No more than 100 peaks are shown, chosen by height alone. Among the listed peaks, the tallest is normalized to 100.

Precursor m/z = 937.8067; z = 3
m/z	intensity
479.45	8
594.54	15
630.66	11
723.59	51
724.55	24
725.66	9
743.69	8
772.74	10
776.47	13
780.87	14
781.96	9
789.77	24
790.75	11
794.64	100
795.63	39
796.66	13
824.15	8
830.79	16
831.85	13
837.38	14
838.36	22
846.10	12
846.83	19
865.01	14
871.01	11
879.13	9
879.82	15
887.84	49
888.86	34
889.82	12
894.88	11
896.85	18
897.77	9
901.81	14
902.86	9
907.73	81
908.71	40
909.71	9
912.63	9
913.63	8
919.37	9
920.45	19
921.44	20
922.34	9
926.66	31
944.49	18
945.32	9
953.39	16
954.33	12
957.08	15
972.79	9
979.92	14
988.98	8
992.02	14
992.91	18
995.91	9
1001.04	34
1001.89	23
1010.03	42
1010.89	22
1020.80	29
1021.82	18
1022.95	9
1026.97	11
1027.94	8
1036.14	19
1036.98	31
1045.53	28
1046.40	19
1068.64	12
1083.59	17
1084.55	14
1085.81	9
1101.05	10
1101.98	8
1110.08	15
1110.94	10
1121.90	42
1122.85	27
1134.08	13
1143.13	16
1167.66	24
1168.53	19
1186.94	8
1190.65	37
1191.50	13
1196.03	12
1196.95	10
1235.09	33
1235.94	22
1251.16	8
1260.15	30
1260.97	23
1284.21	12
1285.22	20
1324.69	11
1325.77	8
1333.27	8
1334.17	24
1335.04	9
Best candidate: VFGDSNLHTITMNFLTILAEDGQFK 0.99
Modifications: none
Calculated monoisotopic mass: 2810.3949 Da
Precursor neutral mass: 2810.398 Da
Residues whose order the peaks leave open: V1-T9, I10-F14, Q23-K25
Ions assigned: y4 (479.45), y5 (594.54), y6 (723.59), y6+i (724.55), b14^2 (789.77), y7 (794.64), y7+i (795.63), b15^2 (846.10), b16-H2O^2 (887.84), b16^2 (896.85), y8 (907.73), y8+i (908.71), y16^2 (921.44), b17^2 (953.39), y9 (1020.80), y9+i (1021.82), b19^2 (1045.53), y10 (1121.90), y10+i (1122.85), b22-H2O^2 (1186.94), b22^2 (1196.03), y11 (1235.09), y11+i (1235.94)

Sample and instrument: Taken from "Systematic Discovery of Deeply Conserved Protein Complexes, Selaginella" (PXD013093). Material from Selaginella moellendorffii was analysed. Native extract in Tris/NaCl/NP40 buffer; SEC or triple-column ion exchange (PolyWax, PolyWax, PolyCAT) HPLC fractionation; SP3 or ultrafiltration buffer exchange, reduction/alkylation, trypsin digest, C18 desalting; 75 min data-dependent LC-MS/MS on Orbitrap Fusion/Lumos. The sample: run type: fraction series; material: green tissue; extract: native protein extract, size exclusion chromatography; fraction: SEC fraction 26. Peptides were generated by digestion with trypsin. Note that the instrument was Orbitrap Fusion Lumos. The fragment scans are low resolution (about ±0.5 m/z).